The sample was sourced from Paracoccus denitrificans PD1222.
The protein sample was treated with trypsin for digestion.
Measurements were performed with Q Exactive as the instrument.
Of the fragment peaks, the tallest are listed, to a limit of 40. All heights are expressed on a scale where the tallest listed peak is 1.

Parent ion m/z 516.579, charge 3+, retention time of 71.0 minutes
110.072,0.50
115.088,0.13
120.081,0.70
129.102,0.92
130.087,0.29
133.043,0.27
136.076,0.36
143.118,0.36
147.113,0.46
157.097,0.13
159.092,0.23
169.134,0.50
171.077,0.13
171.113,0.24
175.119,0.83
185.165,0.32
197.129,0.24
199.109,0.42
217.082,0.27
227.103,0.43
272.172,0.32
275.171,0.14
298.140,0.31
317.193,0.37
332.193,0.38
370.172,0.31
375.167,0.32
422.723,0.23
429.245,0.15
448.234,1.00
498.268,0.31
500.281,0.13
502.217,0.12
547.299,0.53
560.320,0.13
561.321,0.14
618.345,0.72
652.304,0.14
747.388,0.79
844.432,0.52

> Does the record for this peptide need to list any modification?
No, none to report.

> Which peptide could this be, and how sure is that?
TDGIDMAPEAVMAAR [secure]

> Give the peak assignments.
175.119 = y1+; 217.082 = b2+; 298.140 = int(APE); 317.193 = y3+; 422.723 = y8++; 448.234 = y4+; 502.217 = b5+; 547.299 = y5+; 618.345 = y6+; 747.388 = y7+; 844.432 = y8+

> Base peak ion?
For m/z 448.234, the assignment is y4+: the last 4 residues (MAAR), charge 1+.

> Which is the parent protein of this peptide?
DNA topoisomerase 1 (topA, A1AZS7), residues 297 to 311.

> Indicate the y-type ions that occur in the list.
y1, y3, y4, y5, y6, y7 and y8.